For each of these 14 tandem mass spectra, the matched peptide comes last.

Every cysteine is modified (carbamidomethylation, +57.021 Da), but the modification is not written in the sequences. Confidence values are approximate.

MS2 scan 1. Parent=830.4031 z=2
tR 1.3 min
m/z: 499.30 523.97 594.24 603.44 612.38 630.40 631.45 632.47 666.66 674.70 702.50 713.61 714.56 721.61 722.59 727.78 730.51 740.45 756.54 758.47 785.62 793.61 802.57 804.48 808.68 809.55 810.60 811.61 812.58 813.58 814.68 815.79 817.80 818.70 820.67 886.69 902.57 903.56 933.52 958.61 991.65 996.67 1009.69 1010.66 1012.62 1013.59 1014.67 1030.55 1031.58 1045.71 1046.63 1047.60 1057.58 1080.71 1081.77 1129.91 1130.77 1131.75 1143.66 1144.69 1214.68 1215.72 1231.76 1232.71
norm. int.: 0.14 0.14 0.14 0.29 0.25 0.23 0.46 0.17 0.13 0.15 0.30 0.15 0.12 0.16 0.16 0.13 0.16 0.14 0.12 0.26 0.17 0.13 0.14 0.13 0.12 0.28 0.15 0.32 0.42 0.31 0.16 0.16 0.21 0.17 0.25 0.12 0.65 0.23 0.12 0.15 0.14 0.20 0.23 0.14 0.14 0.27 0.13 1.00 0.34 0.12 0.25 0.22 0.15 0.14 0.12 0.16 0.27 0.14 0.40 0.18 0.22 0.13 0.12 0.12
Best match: GSGDEAIQAEVDDILK (90%)
Residues the ladder does not order: G1-E5, A9-E10, D12-K16
Annotation: 603.44 -> y5 | 702.50 -> y6 | 902.57 -> y8 | 1030.55 -> y9 | 1143.66 -> y10 | 1214.68 -> y11 | 630.40 -> b7 | 1057.58 -> b11 | 1012.62 -> y9-H2O | 1013.59 -> y9-NH3 | 499.30 -> b6-H2O | 612.38 -> b7-H2O | 740.45 -> b8-H2O | 758.47 -> b8 or y14(2+) | 903.56 -> y8+i | 1014.67 -> y9-NH3+i | 1031.58 -> y9+i | 1144.69 -> y10+i | 1215.72 -> y11+i

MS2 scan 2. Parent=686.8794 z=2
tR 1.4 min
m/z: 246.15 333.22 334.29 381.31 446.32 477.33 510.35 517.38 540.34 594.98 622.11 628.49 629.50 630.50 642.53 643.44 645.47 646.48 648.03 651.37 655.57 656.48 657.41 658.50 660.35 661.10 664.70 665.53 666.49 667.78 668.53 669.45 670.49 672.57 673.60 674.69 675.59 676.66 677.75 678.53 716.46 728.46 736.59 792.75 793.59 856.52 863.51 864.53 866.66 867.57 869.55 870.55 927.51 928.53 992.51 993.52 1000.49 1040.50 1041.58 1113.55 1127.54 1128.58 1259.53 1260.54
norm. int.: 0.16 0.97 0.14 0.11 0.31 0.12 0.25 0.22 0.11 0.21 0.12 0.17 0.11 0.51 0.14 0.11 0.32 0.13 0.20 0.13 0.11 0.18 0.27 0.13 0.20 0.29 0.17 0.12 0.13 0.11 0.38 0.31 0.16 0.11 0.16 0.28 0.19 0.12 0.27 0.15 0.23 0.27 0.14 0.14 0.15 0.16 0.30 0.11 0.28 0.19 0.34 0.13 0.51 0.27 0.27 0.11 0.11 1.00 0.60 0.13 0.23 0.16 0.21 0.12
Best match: GLPIEFGNVWLK (99%)
Residues the ladder does not order: G1-I4, G7-V9, L11-K12
Annotation: 446.32 -> y3 | 716.46 -> y6 | 863.51 -> y7 | 992.51 -> y8 | 381.31 -> b4 | 510.35 -> b5 | 657.41 -> b6 | 927.51 -> b9 | 1113.55 -> b10 | 658.50 -> b6+i | 864.53 -> y7+i | 928.53 -> b9+i | 993.52 -> y8+i

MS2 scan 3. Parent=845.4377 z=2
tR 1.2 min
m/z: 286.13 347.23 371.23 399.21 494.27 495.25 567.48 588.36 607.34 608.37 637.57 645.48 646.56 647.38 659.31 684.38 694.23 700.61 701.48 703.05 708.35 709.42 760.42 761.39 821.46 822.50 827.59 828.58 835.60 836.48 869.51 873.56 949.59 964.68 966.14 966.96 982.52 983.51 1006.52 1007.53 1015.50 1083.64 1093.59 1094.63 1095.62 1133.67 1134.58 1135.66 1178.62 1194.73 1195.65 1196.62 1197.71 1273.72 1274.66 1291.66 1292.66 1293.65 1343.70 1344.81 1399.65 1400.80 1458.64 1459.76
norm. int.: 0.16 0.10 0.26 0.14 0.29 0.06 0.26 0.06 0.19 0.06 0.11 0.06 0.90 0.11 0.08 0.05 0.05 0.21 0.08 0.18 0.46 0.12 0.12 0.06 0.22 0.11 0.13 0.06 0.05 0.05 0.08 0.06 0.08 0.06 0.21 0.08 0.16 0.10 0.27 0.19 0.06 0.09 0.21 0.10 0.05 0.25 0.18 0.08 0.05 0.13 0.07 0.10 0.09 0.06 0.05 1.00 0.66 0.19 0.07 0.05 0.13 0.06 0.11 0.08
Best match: LGDLPTSGQITLFDGR (99%)
Residues the ladder does not order: L1-G2, G15-R16
Annotation: 347.23 -> y3 | 494.27 -> y4 | 607.34 -> y5 | 708.35 -> y6 | 821.46 -> y7 | 949.59 -> y8 | 1006.52 -> y9 | 1093.59 -> y10 | 1194.73 -> y11 | 1291.66 -> y12 | 646.56 -> y12(2+) | 703.05 -> y13(2+) | 760.42 -> y14(2+) | 286.13 -> b3 | 399.21 -> b4 | 684.38 -> b7 | 869.51 -> b9 | 982.52 -> b10 | 1083.64 -> b11 | 1196.62 -> b12 | 1343.70 -> b13 | 1458.64 -> b14 | 1273.72 -> y12-H2O | 637.57 -> y12-H2O(2+) | 1178.62 -> b12-H2O | 371.23 -> a4 | 836.48 -> parent-H2O(2+) | 495.25 -> y4+i | 608.37 -> y5+i | 709.42 -> y6+i | 822.50 -> y7+i | 983.51 -> b10+i | 1007.53 -> y9+i | 1094.63 -> y10+i | 1195.65 -> y11+i | 1197.71 -> b12+i | 1292.66 -> y12+i | 1344.81 -> b13+i | 1459.76 -> b14+i

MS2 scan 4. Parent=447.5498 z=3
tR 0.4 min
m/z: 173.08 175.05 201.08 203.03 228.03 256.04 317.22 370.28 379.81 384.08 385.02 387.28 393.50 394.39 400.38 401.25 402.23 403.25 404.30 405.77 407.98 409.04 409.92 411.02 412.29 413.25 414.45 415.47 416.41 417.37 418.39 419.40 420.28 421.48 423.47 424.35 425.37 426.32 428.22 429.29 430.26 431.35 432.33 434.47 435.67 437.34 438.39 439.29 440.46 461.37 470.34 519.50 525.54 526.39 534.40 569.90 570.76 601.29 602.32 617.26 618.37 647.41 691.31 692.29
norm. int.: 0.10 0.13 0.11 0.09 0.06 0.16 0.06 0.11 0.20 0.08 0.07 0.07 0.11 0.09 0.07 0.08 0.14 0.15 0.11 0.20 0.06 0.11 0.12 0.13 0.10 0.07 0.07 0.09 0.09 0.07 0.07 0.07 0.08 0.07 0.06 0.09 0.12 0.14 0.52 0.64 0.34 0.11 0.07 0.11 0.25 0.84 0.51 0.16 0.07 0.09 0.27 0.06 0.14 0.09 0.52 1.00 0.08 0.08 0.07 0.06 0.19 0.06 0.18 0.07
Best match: DSAQEAGHEVVAK (99%)
Residues the ladder does not order: D1-S2, G7-V10, V11-K13
Annotation: 317.22 -> y3 | 370.28 -> y7(2+) | 405.77 -> y8(2+) | 470.34 -> y9(2+) | 534.40 -> y10(2+) | 569.90 -> y11(2+) | 203.03 -> b2 | 402.23 -> b4 | 201.08 -> y2-NH3 | 256.04 -> b3-H2O | 384.08 -> b4-H2O | 175.05 -> a2

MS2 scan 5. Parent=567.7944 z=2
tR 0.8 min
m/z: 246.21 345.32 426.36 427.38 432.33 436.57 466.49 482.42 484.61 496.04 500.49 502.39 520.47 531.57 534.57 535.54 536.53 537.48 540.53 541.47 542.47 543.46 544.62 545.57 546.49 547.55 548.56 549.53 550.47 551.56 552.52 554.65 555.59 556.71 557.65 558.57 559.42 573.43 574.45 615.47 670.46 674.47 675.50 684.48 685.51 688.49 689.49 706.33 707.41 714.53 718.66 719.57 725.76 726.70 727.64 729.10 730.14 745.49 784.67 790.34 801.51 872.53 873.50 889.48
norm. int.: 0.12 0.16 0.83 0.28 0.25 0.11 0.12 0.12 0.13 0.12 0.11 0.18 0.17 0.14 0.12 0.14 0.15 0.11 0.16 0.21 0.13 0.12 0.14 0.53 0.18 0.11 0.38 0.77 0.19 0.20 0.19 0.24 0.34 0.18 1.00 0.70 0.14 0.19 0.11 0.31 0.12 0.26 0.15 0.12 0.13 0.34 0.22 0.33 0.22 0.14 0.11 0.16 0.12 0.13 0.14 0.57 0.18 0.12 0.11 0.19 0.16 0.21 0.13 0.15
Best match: DFASVQAAVAR (98%)
Residues the ladder does not order: D1-F2, Q6-A8, A10-R11
Annotation: 246.21 -> y2 | 345.32 -> y3 | 615.47 -> y6 | 714.53 -> y7 | 801.51 -> y8 | 872.53 -> y9 | 790.34 -> b8 | 889.48 -> b9 | 873.50 -> y9+i

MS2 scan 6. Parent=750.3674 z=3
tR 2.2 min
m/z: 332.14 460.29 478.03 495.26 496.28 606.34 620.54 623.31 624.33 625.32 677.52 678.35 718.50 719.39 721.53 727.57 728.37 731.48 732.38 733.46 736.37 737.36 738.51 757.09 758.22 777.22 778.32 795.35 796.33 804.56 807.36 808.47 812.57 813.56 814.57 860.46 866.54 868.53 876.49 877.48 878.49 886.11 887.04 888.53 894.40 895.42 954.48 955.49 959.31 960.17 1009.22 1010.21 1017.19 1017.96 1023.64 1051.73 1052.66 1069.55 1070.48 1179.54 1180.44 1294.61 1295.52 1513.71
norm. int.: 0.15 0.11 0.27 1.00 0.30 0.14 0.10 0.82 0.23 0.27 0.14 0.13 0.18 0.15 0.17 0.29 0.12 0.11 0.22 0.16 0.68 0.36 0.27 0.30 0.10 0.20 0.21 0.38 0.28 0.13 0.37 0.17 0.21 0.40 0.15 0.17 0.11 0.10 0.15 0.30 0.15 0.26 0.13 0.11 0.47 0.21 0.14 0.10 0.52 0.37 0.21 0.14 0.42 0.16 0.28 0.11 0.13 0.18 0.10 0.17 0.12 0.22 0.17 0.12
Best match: NTDFFGLVDGLDFALQYQGK picked at isotope +1 (90%)
Residues the ladder does not order: N1-T2, D3-F4, G6-L7, G10-L11, Q18-G19
Annotation: 332.14 -> y3 | 495.26 -> y4 | 623.31 -> y5 | 736.37 -> y6 | 807.36 -> y7 | 954.48 -> y8 | 1069.55 -> y9 | 620.54 -> y11(2+) | 727.57 -> y13(2+) | 812.57 -> y15(2+) | 886.11 -> y16(2+) | 1017.19 -> y18(2+) | 625.32 -> b5 | 795.35 -> b7 | 894.40 -> b8 | 1179.54 -> b11 | 1294.61 -> b12 | 721.53 -> b13(2+) | 757.09 -> b14(2+) | 813.56 -> b15(2+) | 1051.73 -> b19(2+) | 778.32 -> b7-NH3 | 876.49 -> b8-H2O | 804.56 -> b15-H2O(2+) | 868.53 -> b16-H2O(2+) | 478.03 -> b4 or y8(2+) | 718.50 -> y13-H2O(2+) or y6-H2O | 959.31 -> b17(2+) or y17(2+) | 496.28 -> y4+i | 624.33 -> y5+i | 737.36 -> y6+i | 808.47 -> y7+i | 895.42 -> b8+i | 955.49 -> y8+i | 1070.48 -> y9+i | 1180.44 -> b11+i | 1295.52 -> b12+i

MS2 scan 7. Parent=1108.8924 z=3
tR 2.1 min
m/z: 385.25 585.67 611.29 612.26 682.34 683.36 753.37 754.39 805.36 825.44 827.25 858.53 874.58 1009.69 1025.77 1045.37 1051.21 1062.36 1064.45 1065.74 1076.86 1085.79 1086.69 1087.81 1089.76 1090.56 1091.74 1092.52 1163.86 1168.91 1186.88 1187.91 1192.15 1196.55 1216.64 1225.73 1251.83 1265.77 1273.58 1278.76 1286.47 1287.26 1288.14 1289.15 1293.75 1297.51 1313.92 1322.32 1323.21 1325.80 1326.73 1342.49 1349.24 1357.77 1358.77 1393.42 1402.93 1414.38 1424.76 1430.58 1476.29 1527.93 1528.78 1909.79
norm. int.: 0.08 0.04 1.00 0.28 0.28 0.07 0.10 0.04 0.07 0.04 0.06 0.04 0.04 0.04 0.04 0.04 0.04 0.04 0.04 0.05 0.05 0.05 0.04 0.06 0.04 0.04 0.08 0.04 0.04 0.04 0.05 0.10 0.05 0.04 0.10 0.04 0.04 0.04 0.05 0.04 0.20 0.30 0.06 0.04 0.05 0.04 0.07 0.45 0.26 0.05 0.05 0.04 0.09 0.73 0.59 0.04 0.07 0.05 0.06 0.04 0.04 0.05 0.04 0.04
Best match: ELWAGM[+15.9949]TPPLLSSFEIEALEAAQAAAPELPR (90%)
Residues the ladder does not order: E1-T7, S12-E15, I16-A24, P27-E28, L29-R31
Annotation: 385.25 -> y3 | 611.29 -> y5 | 682.34 -> y6 | 753.37 -> y7 | 825.44 -> y16(2+) | 1163.86 -> y22(2+) | 805.36 -> b7 | 1225.73 -> b11 | 1286.47 -> b24(2+) | 1322.32 -> b25(2+) | 1357.77 -> b26(2+) | 612.26 -> y5+i | 683.36 -> y6+i | 754.39 -> y7+i

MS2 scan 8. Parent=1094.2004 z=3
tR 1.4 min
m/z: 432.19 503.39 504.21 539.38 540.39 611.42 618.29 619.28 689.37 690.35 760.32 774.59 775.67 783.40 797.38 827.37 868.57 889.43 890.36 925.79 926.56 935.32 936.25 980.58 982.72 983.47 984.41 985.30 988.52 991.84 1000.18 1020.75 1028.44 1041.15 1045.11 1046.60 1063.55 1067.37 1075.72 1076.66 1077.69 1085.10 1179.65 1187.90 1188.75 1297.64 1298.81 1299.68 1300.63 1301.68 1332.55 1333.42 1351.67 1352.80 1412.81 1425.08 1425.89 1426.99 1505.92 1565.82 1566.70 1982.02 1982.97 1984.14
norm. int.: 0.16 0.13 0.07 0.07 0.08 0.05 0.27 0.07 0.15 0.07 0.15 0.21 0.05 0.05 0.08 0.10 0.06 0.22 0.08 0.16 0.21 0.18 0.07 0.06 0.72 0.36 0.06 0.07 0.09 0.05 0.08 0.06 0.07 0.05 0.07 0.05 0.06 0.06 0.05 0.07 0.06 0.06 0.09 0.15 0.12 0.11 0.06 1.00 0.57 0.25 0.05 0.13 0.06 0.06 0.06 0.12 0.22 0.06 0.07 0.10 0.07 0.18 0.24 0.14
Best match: APLQEPEM[+15.9949]APVTATISDTLPITVEAADACPR (90%)
Residues the ladder does not order: A1-E5, P6-A9, P10-V11, T12-A13, T14-I15, D17-T18, P20-T22, C29-R31
Annotation: 432.19 -> y3 | 503.39 -> y4 | 618.29 -> y5 | 689.37 -> y6 | 760.32 -> y7 | 889.43 -> y8 | 988.52 -> y9 | 1299.68 -> y12 | 1412.81 -> y13 | 539.38 -> b5 | 983.47 -> b9 | 1179.65 -> b11 | 1351.67 -> b13 | 1565.82 -> b15 | 783.40 -> b15(2+) | 827.37 -> b16(2+) | 935.32 -> b18(2+) | 1982.02 -> b19 | 1425.08 -> b28(2+) | 1063.55 -> b10-NH3 | 774.59 -> b15-H2O(2+) | 982.72 -> b19-H2O(2+) | 1187.90 -> b23-H2O(2+) | 690.35 -> y6+i | 890.36 -> y8+i | 984.41 -> b9+i | 1300.63 -> y12+i | 1566.70 -> b15+i

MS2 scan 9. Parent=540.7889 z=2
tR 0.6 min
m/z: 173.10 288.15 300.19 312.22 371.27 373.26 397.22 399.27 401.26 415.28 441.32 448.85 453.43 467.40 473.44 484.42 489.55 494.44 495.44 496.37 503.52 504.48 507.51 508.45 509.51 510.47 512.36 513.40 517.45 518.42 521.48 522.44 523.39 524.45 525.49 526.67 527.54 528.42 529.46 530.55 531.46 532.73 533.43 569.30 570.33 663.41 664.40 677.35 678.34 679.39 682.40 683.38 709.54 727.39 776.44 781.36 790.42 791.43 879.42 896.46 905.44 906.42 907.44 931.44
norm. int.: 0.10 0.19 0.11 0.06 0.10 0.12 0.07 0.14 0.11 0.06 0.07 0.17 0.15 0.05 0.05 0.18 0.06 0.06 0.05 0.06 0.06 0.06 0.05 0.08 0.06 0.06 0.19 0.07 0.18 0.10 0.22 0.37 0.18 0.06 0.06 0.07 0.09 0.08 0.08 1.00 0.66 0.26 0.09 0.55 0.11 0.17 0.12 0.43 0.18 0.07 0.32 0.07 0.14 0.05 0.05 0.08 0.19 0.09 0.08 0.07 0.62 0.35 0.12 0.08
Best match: IADVLGAEHR (99%)
Residues the ladder does not order: I1-A2, G6-A7, H9-R10
Annotation: 312.22 -> y2 | 441.32 -> y3 | 569.30 -> y5 | 682.40 -> y6 | 896.46 -> y8 | 448.85 -> y8(2+) | 300.19 -> b3 | 399.27 -> b4 | 879.42 -> y8-NH3 | 371.27 -> a4 | 512.36 -> b5 or y4 | 570.33 -> y5+i | 683.38 -> y6+i

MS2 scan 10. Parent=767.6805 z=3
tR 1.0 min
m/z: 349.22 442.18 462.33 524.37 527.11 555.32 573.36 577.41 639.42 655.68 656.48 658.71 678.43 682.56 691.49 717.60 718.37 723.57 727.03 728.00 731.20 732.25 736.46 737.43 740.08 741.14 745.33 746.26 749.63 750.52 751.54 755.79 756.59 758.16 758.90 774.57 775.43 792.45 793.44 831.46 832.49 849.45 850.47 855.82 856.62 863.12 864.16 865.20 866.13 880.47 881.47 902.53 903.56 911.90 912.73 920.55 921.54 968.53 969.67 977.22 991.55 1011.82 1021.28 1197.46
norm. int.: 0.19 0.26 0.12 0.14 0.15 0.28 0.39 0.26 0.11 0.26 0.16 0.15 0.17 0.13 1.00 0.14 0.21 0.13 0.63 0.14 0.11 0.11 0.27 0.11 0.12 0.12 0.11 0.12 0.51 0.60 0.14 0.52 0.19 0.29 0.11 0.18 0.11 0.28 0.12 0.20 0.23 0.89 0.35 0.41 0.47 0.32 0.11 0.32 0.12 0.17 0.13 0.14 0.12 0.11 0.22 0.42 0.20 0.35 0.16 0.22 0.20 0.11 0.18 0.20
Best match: EGSDAIYSGTSEIAAGNTDLSSR (99%)
Residues the ladder does not order: E1-I6, T10-I13, S21-R23
Annotation: 349.22 -> y3 | 462.33 -> y4 | 577.41 -> y5 | 678.43 -> y6 | 792.45 -> y7 | 849.45 -> y8 | 920.55 -> y9 | 991.55 -> y10 | 740.08 -> y15(2+) | 865.20 -> y17(2+) | 573.36 -> b6 | 736.46 -> b7 | 880.47 -> b9 | 691.49 -> b14(2+) | 727.03 -> b15(2+) | 755.79 -> b16(2+) | 863.12 -> b18(2+) | 977.22 -> b20(2+) | 831.46 -> y8-H2O | 832.49 -> y8-NH3 | 902.53 -> y9-H2O | 555.32 -> b6-H2O | 682.56 -> b14-H2O(2+) | 774.57 -> y16-H2O(2+) or y7-H2O | 737.43 -> b7+i | 793.44 -> y7+i | 850.47 -> y8+i

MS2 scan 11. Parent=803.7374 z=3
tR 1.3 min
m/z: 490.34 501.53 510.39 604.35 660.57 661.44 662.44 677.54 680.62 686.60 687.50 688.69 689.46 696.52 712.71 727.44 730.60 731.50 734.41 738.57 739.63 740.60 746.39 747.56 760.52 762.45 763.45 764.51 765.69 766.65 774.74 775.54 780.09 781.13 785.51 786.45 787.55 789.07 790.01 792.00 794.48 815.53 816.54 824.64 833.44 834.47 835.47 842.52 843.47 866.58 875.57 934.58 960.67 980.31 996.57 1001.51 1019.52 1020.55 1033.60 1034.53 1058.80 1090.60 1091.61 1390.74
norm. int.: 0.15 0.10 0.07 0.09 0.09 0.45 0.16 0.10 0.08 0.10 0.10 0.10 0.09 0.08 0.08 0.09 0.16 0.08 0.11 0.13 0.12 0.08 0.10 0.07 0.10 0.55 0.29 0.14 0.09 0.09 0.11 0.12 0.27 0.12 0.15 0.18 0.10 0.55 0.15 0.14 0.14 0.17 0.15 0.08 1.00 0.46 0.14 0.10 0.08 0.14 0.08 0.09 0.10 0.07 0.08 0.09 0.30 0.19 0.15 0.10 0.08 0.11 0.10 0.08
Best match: FKETDLVTVGNDAWATGNPVFK (99%)
Residues the ladder does not order: F1-L6, V7-T8, G10-A13, W14-A15, P19-K22
Annotation: 490.34 -> y4 | 604.35 -> y5 | 661.44 -> y6 | 762.45 -> y7 | 1019.52 -> y9 | 510.39 -> y9(2+) | 738.57 -> y14(2+) | 734.41 -> b6 | 934.58 -> b8 | 1033.60 -> b9 | 1390.74 -> b13 | 824.64 -> b15(2+) | 960.67 -> b18(2+) | 1001.51 -> y9-H2O | 660.57 -> y12(2+) or b12(2+) | 780.09 -> b14-H2O(2+) or y15-H2O(2+) | 789.07 -> y15(2+) or b14(2+) | 833.44 -> y8 or b7 | 1058.80 -> b20(2+) or y20-H2O(2+) | 1090.60 -> y10 or b10 | 662.44 -> y6+i | 763.45 -> y7+i | 1020.55 -> y9+i | 1034.53 -> b9+i

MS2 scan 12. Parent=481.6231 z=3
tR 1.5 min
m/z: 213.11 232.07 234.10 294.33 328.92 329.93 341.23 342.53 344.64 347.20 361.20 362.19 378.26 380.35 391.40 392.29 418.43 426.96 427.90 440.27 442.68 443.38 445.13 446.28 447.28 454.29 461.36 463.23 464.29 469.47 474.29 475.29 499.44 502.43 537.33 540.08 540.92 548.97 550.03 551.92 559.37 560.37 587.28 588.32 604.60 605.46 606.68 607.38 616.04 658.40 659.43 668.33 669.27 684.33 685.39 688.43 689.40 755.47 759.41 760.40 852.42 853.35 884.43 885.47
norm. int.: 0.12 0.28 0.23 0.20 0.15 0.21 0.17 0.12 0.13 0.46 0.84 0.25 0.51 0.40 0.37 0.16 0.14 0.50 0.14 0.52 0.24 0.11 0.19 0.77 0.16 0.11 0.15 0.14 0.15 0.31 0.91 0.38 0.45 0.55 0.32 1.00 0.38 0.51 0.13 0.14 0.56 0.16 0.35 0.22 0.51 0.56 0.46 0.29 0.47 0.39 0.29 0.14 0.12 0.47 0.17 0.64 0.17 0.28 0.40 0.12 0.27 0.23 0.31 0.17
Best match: IVQVPFAELVLSK (99%)
Residues the ladder does not order: I1-V2, S12-K13
Annotation: 234.10 -> y2 | 347.20 -> y3 | 446.28 -> y4 | 559.37 -> y5 | 688.43 -> y6 | 344.64 -> y6(2+) | 759.41 -> y7 | 380.35 -> y7(2+) | 502.43 -> y9(2+) | 551.92 -> y10(2+) | 616.04 -> y11(2+) | 213.11 -> b2 | 341.23 -> b3 | 440.27 -> b4 | 537.33 -> b5 | 684.33 -> b6 | 755.47 -> b7 | 378.26 -> b7(2+) | 884.43 -> b8 | 442.68 -> b8(2+) | 499.44 -> b9(2+) | 548.97 -> b10(2+) | 605.46 -> b11(2+) | 447.28 -> y4+i | 560.37 -> y5+i | 685.39 -> b6+i | 689.40 -> y6+i | 760.40 -> y7+i | 885.47 -> b8+i

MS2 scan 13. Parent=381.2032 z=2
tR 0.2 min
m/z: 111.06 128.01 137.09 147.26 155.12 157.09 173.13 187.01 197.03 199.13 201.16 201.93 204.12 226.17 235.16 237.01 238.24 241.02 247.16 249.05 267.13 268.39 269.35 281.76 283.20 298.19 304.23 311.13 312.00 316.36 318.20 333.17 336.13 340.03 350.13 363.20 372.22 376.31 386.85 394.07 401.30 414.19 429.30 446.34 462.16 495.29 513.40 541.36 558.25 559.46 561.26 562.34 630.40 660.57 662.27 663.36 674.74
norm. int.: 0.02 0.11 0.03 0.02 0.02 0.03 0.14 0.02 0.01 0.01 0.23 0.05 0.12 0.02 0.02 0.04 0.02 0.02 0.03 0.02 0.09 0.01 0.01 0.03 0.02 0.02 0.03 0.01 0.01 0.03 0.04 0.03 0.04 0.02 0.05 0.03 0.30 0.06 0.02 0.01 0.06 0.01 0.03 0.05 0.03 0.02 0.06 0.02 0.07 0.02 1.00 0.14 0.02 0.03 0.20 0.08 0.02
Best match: VTDIEGK (99%)
Residues the ladder does not order: G6-K7
Annotation: 204.12 -> y2 | 333.17 -> y3 | 446.34 -> y4 | 561.26 -> y5 | 662.27 -> y6 | 201.16 -> b2 | 558.25 -> b5 | 298.19 -> b3-H2O | 173.13 -> a2 | 372.22 -> parent-H2O(2+) | 562.34 -> y5+i | 663.36 -> y6+i

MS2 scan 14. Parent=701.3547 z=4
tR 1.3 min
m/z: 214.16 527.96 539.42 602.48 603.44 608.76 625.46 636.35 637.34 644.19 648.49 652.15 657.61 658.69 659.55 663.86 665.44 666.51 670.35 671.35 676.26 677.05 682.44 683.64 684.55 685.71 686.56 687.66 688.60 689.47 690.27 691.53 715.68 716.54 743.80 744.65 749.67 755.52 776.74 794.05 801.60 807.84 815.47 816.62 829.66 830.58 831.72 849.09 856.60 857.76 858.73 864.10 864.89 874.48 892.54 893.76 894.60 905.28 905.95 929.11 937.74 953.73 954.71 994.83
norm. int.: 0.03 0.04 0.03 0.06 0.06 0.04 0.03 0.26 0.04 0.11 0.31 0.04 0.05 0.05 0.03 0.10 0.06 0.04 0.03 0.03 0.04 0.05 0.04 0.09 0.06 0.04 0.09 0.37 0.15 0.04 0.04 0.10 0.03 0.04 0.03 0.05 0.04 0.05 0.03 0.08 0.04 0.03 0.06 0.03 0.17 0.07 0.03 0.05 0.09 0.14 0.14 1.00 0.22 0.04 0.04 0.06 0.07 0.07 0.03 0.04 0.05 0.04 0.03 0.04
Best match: VNPIDFENSEGNLGLSNAVLHHLANK (99%)
Residues the ladder does not order: V1-N2, P3-I4, E7-N8, S9-E10, G11-L13, G14-K26
Annotation: 687.66 -> y13(2+) | 829.66 -> y16(2+) | 937.74 -> y18(2+) | 794.05 -> y22(3+) | 864.10 -> y24(3+) | 214.16 -> b2 | 539.42 -> b5 | 686.56 -> b6

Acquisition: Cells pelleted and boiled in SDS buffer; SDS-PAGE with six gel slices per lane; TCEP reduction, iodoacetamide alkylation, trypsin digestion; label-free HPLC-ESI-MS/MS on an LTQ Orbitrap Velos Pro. Enzyme used for proteolysis: trypsin. What were the spectra measured on? LTQ Orbitrap Velos. Fragment tolerance: 0.5 m/z.